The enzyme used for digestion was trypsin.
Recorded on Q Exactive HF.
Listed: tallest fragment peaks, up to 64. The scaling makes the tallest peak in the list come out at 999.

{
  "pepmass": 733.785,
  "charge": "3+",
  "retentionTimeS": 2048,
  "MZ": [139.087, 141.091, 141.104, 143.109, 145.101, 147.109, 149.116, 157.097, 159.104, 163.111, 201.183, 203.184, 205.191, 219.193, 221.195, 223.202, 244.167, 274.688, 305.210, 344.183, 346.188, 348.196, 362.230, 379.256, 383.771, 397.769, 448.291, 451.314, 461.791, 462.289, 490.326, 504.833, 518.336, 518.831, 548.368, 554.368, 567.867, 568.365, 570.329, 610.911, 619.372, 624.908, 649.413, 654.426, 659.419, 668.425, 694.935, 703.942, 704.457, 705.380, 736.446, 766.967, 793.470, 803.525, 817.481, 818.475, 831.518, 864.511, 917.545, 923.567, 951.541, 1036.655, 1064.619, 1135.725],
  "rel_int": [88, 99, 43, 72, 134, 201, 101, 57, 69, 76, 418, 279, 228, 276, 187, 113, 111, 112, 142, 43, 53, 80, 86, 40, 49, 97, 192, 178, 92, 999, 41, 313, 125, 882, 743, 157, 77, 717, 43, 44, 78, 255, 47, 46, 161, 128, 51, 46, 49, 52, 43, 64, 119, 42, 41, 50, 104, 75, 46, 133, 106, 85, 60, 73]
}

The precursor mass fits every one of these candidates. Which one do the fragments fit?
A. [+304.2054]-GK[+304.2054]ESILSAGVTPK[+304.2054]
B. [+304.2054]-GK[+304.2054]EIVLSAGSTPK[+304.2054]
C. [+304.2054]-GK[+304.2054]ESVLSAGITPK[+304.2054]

B. How many b and y ions does each candidate match? 8 for A, 20 for B and 8 for C.

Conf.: 0.99
Assigned peaks:
451.31 → y1
548.37 → y2
274.69 → y2^2
649.41 → y3
736.45 → y4
793.47 → y5
864.51 → y6
951.54 → y7
1064.62 → y8
362.23 → b1
397.77 → b2^2
923.57 → b3
462.29 → b3^2
1036.66 → b4
518.83 → b4^2
1135.73 → b5
568.37 → b5^2
624.91 → b6^2
668.43 → b7^2
703.94 → b8^2
659.42 → b7-H2O^2
694.94 → b8-H2O^2
766.97 → b10-H2O^2
817.48 → b11-H2O^2
305.21 → cleaved tag